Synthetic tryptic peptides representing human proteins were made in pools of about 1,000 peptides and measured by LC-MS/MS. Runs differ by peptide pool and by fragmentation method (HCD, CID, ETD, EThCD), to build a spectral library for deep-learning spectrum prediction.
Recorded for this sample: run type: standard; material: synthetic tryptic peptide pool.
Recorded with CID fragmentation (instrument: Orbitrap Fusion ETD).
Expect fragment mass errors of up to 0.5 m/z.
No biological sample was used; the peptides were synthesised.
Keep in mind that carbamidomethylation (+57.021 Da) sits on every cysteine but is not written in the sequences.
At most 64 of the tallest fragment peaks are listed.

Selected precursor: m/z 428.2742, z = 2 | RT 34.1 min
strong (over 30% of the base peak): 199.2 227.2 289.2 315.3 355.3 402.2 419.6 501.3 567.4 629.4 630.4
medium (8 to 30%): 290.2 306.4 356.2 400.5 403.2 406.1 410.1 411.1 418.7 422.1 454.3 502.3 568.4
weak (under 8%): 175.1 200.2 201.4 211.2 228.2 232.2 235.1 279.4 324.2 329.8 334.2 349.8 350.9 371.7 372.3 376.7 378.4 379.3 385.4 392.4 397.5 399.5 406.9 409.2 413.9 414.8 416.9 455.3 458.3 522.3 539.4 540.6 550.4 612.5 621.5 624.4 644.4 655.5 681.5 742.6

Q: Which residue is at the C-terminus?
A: R = arginine.

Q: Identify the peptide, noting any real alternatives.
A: LLQVLGGR
Posterior probability: 99%
Also possible: none

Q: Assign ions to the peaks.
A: 175.1 [y1] | 232.2 [y2] | 289.2 [y3] | 402.2 [y4] | 501.3 [y5] | 629.4 [y6] | 315.3 [y6^2] | 227.2 [b2] | 355.3 [b3] | 454.3 [b4] | 567.4 [b5] | 624.4 [b6] | 681.5 [b7] | 550.4 [b5-17] | 199.2 [a2] | 539.4 [a5] | 419.6 [p-18^2] | 356.2 [b3+i] | 403.2 [y4+i] | 455.3 [b4+i] | 502.3 [y5+i] | 568.4 [b5+i] | 630.4 [y6+i]

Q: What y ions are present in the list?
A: y1, y2, y3, y4, y5 and y6.

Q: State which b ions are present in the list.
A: b2, b3, b4, b5, b6 and b7.